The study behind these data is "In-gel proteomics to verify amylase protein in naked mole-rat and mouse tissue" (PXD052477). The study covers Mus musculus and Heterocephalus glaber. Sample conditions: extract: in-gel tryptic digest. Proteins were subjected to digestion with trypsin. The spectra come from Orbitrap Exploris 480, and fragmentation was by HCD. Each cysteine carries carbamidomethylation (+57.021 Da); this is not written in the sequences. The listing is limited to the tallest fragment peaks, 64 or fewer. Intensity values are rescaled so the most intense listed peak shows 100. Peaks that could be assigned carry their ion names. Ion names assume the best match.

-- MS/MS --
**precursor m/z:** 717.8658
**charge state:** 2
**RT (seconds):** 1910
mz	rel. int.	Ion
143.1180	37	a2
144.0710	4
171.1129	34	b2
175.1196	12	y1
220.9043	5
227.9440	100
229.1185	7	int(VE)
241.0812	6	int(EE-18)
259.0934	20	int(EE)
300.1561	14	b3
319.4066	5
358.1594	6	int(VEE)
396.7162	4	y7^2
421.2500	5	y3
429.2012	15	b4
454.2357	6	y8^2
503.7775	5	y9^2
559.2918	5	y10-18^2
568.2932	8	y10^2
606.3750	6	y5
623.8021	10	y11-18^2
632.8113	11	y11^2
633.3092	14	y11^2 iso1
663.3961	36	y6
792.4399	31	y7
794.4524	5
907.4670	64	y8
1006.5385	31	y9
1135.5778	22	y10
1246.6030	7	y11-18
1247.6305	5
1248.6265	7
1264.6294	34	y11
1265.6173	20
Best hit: AVEEVDEGGKFVR
Estimated confidence: 99%
Runners-up: -
Chemical formula: C62H99N17O22 | Theoretical neutral mass: 1433.7151 Da | Precursor mass error: +1.4 ppm | Matched intensity: 75% | Bonds covered: 9 of 12 | Observed mass: 1433.717 Da | Specificity: one end was not made by the enzyme | Order taken from the database: A1-V2, G9-K10, F11-V12